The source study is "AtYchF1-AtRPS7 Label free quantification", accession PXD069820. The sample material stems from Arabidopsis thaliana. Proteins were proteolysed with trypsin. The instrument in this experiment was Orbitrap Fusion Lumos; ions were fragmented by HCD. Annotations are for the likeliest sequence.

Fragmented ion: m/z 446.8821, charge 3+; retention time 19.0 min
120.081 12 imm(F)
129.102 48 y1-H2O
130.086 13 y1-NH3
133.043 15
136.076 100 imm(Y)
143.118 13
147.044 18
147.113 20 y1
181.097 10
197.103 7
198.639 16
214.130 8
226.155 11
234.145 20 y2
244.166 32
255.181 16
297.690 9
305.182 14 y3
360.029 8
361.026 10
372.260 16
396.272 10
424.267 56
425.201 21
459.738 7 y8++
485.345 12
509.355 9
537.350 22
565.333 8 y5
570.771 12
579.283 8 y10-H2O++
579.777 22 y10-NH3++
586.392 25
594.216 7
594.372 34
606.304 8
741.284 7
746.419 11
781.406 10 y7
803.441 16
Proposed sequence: YQEHTDFLASK [high]
Modifications: none; Elemental formula: C60H87N15O20; Precursor mass error: -0.5 ppm; Explained intensity: 39%; Bond coverage: 6 of 10; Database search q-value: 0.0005; Precursor neutral mass: 1337.624 Da; Peptide ends: one end was not made by the enzyme; Order taken from the database: Y1-E3, T5-D6, F7-L8